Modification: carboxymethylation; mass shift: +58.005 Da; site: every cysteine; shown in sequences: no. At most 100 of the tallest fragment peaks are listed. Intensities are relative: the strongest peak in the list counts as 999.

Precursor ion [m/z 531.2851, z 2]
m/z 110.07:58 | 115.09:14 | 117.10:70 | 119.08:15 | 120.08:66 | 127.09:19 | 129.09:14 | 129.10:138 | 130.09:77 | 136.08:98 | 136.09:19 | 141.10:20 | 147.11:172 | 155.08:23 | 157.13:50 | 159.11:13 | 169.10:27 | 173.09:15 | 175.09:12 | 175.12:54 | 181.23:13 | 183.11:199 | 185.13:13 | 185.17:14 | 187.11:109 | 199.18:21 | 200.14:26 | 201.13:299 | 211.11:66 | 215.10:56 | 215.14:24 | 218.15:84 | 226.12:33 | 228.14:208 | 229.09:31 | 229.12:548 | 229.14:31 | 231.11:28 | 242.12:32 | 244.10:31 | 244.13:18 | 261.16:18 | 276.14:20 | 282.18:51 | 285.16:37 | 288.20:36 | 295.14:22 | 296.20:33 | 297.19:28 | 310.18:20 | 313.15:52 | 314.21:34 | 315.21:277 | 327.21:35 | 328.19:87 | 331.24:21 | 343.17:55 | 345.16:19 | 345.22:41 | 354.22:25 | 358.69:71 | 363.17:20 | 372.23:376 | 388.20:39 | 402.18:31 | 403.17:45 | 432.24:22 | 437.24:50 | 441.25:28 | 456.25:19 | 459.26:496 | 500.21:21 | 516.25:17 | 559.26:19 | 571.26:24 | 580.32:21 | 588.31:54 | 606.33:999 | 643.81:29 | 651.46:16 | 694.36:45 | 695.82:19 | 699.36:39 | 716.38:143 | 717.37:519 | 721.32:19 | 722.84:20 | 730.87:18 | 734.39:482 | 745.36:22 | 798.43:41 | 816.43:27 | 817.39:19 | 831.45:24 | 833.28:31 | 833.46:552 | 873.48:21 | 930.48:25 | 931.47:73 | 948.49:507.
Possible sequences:
- LDVQFSGPAK | firm
PTMs: none; Chemical formula: C48H76N12O15; Monoisotopic mass: 1060.5553 Da; Share of listed intensity explained: 78%; Bond coverage: 9 of 9; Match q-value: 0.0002; Observed mass: 1060.556 Da
Peak identities: y1 147.11, y2 218.15, y3 315.21, y4 372.23, y5 459.26, y6 606.33, y7 734.39, y8 833.46, y9 948.49, b2 229.12, b3 328.19, b4 456.25, y1-H2O 129.10, y1-NH3 130.09, y2-H2O 200.14, y3-H2O 297.19, y4-H2O 354.22, y5-H2O 441.25, y7-H2O 716.38, y7-NH3 717.37, y7-H2O++ 358.69, y8-NH3 816.43, y9-H2O 930.48, y9-NH3 931.47, b2-H2O 211.11, b3-H2O 310.18, a2 201.13, int. GP-CO 127.09, int. PA-CO 141.10, int. GP 155.08, int. PA 169.10, int. DV-CO 187.11, int. DV 215.10, int. GPA 226.12, int. VQ 228.14, int. SGP 242.12, int. QF 276.14, int. SGPA 313.15, int. DVQ 343.17, int. QFS 363.17, F immonium 120.08

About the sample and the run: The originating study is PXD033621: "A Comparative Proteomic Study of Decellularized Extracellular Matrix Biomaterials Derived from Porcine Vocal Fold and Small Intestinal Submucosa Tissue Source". Sample: Sus scrofa. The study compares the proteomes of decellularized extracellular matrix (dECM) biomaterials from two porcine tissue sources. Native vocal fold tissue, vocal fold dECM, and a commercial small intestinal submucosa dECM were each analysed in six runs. Conditions of this sample: material: small intestinal submucosa; treatment: decellularized (commercial). Protease: trypsin. Analysis was carried out on Orbitrap Fusion.